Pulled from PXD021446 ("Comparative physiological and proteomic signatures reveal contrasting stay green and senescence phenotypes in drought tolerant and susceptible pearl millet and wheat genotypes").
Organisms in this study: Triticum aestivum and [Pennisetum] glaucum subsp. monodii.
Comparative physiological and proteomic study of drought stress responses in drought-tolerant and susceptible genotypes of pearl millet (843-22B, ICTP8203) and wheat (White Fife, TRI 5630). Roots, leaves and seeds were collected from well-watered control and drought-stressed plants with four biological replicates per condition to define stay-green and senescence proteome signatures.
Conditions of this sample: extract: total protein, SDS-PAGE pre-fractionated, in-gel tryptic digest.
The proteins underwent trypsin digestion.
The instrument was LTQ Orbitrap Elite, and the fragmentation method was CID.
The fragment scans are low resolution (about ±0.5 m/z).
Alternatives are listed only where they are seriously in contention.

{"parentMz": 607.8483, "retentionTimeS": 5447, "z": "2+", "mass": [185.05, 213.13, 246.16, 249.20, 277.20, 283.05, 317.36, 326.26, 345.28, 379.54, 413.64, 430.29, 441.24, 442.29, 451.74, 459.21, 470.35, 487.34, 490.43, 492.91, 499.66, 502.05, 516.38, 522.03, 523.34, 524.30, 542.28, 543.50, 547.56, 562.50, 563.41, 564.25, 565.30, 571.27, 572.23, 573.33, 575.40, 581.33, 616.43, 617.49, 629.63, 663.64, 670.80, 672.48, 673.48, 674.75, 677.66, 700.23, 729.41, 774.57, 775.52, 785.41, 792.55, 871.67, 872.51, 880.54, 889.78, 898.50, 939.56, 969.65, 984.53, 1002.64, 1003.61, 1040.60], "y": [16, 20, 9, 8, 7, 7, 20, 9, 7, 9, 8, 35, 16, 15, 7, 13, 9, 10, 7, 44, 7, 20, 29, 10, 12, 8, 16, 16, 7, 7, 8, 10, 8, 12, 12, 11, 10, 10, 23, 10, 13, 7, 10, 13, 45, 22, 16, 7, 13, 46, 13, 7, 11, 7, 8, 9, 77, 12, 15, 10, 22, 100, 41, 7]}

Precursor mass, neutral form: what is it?
Mass (neutral) 1213.682 Da, computed as (m/z − 1.00728) × 2.

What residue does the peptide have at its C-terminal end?
The residue is arginine (R).

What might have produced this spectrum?
LVLDTGWLAAR
Conf.: 99%
Competing matches: none in contention

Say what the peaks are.
246.16 is y2; 317.36 is y3; 430.29 is y4; 616.43 is y5; 673.48 is y6; 774.57 is y7; 889.78 is y8; 1002.64 is y9; 502.05 is y9++; 213.13 is b2; 326.26 is b3; 441.24 is b4; 542.28 is b5; 785.41 is b7; 898.50 is b8; 969.65 is b9; 1040.60 is b10; 871.67 is y8-H2O; 872.51 is y8-NH3; 492.91 is y9-H2O++; 581.33 is b6-H2O; 880.54 is b8-H2O; 185.05 is a2; 617.49 is y5 isotope; 775.52 is y7 isotope; 1003.61 is y9 isotope

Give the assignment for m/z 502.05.
The ion y9++ accounts for m/z 502.05: the last 9 residues (LDTGWLAAR), charge 2+.